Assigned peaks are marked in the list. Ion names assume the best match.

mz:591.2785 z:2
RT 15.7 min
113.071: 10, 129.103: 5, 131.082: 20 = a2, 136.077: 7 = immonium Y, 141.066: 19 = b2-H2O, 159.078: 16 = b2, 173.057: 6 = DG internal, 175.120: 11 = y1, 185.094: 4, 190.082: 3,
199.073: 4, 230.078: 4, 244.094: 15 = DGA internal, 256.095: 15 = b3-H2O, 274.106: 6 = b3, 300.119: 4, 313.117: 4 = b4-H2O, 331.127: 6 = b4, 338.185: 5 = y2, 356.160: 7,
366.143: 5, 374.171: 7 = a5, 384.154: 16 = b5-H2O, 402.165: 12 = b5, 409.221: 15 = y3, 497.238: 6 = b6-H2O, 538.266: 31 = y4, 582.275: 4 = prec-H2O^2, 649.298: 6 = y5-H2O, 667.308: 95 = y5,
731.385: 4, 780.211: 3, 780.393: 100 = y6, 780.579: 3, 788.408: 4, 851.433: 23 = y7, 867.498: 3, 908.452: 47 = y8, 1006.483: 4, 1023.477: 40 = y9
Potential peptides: {"GTDGAIEEAYR": 0.99}
PTMs: none
Chemical formula: C49H76N14O20
Calculated monoisotopic mass: 1180.5360 Da
Bonds covered: 9 of 10
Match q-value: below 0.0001

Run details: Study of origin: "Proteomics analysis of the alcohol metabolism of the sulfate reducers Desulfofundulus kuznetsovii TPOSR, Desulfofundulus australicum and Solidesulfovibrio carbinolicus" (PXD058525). Sample details: material: cells; genotype: wild type; treatment: electron donor: ethanol; dose: 20 mM; medium: sulfate basal medium with cobalt and vitamin B12; time: mid-exponential phase. Digestion was done with trypsin. Fragmentation by HCD; spectra measured on Orbitrap Exploris 480.